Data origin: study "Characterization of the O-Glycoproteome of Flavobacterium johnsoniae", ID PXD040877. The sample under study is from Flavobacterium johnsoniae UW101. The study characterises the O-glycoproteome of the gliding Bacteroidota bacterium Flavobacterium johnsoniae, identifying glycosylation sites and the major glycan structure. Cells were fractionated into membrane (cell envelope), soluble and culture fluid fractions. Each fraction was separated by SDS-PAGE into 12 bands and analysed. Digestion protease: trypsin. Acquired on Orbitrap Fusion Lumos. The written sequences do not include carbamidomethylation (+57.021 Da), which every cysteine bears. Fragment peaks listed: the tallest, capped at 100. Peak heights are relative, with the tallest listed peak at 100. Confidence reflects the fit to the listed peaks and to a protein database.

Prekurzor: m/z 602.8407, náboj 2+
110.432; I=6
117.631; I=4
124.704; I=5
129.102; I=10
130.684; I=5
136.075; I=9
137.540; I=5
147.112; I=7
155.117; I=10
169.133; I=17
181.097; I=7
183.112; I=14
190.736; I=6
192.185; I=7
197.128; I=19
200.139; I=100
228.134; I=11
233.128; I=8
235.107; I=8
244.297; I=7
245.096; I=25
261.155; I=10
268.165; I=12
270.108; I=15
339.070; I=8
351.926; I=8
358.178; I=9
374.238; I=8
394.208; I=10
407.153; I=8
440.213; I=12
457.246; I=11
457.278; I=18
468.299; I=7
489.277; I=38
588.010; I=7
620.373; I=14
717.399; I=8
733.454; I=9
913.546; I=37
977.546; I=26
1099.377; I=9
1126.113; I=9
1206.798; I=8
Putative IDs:
#1 NIPM(ox)IVFINK (confidence 99%)
Modified residues: oxidation on M4 | Error: -1.4 ppm | Backbone bonds with an ion: 6 of 9 | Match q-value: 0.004 | Protein match: Peptide chain release factor 3 (prfC, A5FIJ7) | Precursor neutral mass: 1203.667 Da | Order not fixed by the main ion series: N1-I2, P3-M4, V6-F7
Fragment ions: 200.139 -> a2+; 489.277 -> y8++; 913.546 -> y8-CH4SO+; 977.546 -> y8+; 457.278 -> y8-CH4SO++; 620.373 -> y5+; 457.246 -> internal-PM(ox)IV; 228.134 -> b2+; 261.155 -> y2+; 129.102 -> y1-H2O+; 358.178 -> internal-IPM(ox); 733.454 -> y6+; 374.238 -> y3+; 717.399 -> internal-PM(ox)IVFI; 147.112 -> y1+